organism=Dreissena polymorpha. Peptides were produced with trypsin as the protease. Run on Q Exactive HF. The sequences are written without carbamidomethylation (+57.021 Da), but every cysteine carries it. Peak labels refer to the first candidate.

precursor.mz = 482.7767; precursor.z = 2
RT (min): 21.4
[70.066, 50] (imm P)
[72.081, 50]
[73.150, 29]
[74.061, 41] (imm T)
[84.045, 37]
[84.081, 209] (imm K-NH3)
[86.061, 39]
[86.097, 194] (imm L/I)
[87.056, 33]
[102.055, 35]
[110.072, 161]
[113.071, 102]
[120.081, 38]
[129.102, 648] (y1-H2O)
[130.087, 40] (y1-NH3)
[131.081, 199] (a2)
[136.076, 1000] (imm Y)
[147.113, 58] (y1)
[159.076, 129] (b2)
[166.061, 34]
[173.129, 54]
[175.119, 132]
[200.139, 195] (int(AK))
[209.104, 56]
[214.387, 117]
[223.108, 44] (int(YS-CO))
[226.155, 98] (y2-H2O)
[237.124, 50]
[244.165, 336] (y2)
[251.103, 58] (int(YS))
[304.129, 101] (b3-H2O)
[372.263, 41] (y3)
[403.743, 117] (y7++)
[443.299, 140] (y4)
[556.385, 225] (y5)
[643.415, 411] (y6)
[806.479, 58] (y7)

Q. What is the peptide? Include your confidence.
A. GTYSLAKPK 99%

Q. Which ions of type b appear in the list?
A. b2.

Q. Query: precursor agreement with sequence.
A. That is an error of -0.1 ppm, since the calculated m/z is 482.7767.

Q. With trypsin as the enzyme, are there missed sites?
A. No, none.

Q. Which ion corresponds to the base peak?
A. The peak at m/z 136.076 belongs to imm Y, i.e. the immonium ion of tyrosine.